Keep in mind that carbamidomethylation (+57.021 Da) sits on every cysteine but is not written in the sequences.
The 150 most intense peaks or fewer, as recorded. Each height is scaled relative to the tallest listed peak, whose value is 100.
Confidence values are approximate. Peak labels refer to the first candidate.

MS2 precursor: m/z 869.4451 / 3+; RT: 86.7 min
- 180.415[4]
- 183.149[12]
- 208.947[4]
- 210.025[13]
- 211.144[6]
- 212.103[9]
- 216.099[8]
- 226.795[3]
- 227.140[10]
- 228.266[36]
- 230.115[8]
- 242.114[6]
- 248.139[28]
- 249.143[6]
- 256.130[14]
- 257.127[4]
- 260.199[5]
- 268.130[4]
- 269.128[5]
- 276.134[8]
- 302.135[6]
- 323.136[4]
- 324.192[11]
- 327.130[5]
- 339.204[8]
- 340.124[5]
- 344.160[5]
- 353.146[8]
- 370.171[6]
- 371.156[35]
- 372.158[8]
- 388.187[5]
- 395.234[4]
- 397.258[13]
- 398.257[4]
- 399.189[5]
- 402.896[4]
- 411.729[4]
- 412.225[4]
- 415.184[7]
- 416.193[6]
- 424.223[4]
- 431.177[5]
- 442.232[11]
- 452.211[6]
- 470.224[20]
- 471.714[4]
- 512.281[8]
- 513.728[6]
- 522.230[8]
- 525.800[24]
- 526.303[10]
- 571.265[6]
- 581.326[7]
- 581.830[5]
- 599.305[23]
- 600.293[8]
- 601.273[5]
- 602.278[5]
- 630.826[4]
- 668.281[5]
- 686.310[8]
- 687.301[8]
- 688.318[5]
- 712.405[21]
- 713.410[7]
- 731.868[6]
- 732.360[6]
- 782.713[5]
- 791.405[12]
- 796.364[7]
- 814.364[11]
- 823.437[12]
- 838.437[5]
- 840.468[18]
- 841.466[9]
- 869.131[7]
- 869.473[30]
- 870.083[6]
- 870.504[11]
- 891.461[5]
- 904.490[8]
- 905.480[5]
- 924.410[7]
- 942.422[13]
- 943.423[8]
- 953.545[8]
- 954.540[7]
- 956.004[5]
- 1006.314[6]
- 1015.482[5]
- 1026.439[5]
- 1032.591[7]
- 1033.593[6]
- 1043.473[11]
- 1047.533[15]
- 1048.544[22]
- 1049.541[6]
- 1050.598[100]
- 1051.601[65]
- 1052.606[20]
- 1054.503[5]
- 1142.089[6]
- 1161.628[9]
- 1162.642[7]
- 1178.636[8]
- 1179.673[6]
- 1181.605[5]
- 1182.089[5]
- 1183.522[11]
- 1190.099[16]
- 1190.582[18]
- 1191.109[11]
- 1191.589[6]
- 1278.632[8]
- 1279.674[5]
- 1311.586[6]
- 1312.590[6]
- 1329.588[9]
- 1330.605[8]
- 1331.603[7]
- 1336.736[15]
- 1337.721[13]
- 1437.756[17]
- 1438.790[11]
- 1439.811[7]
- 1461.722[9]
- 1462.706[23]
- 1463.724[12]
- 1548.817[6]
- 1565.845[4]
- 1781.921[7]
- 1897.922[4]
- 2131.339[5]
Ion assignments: 260.199 y2 +IK; 397.258 y3 +H; 512.281 y4 +D; 599.305 y5 +S; 712.405 y6 +L; 840.468 y7 +Q; 953.545 y8 +L; 1050.598 y9 +P; 525.800 y9(2+); 1178.636 y10 +Q; 1565.845 y14; 470.224 b5; 823.437 y7-NH3; 411.729 y7-H2O(2+); 412.225 y7-NH3(2+); 1032.591 y9-H2O; 1161.628 y10-NH3; 581.326 y10-NH3(2+); 1548.817 y14-NH3; 838.437 y15-H2O(2+); 452.211 b5-H2O; 442.232 a5; 256.130 internal PAS; 302.135 internal SDV; 339.204 internal QPL; 340.124 internal SDH; 344.160 internal SQQ; 371.156 internal PASD; 388.187 internal QTGT; 431.177 internal SDVE; 372.158 internal PASD iso1; 398.257 y3 iso1; 526.303 y9(2+) iso1; 581.830 y10-NH3(2+) iso1; 713.410 y6 iso1; 841.466 y7 iso1; 954.540 y8 iso1; 1033.593 y9-H2O iso1; 1051.601 y9 iso1; 1052.606 y9 iso2
Shortlist:
1. VPASDVESQQTGTQQPLQLSDHIK - 90%
Modifications: none
Calculated monoisotopic mass: 2605.2984 Da
Precursor error: +5.8 ppm
Bonds covered: 11 of 23
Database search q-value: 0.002
Peptide ends: one end was not made by the enzyme

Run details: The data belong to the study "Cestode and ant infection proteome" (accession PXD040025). Sample: Temnothorax nylanderi. Haemolymph in ammonium bicarbonate, reduced (DTT), alkylated (iodoacetamide), LysC/trypsin digested, C18 StageTip; nanoLC 50 cm C18, 90 min gradient, Orbitrap Exploris 480 Top20 DDA with HCD. Digestion enzyme: trypsin. Frag. method: HCD.